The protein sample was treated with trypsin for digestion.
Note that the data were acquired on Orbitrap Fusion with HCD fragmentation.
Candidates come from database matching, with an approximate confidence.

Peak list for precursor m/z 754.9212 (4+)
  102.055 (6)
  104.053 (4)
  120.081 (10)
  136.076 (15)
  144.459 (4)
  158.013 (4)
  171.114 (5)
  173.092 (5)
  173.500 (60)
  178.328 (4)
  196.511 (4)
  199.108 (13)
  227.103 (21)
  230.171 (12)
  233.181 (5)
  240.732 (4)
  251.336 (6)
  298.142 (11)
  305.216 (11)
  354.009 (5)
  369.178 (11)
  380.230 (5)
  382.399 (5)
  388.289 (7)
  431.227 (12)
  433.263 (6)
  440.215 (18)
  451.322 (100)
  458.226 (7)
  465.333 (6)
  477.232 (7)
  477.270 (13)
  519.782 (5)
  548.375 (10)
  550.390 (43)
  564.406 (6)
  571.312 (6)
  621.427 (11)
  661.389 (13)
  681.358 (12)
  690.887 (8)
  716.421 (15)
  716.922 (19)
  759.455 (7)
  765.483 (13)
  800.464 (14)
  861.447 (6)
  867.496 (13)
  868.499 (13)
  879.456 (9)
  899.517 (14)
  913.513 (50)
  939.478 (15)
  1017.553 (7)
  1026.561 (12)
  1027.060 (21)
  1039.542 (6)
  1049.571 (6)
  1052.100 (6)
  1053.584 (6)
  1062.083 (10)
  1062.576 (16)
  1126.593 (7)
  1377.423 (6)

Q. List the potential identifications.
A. (+304.21)-GDFGPTLGLLRPAPEPEAEGSAVK(+304.21), probability 99%

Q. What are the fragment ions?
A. y1 = 451.322, b15^2+ = 913.513, y2 = 550.390, b17^2+ iso1 = 1027.060, int. PE = 227.103, b11^2+ iso1 = 716.922, b18^2+ iso1 = 1062.576, b11^2+ = 716.421, b13^2+ = 800.464, b2 = 477.270, int. PT = 199.108, y5 = 765.483, b4 = 681.358, b17^2+ = 1026.561, cleaved tag = 305.216, int. APE = 298.142, y3 = 621.427, immonium F = 120.081, b18^2+ = 1062.083, b6 = 879.456, b19^2+ = 1126.593, b17-H2O^2+ = 1017.553, b6-H2O = 861.447, immonium E = 102.055, b8 = 1049.571, int. LG = 171.114

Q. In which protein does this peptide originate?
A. Myocyte-specific enhancer factor 2D (Mef2d, Q63943), residues 481 to 504.

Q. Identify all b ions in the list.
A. b2, b4, b6, b8, b11, b13, b15, b17, b18 and b19.

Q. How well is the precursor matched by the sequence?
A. That is an error of +1.0 ppm, since the calculated m/z is 754.9204.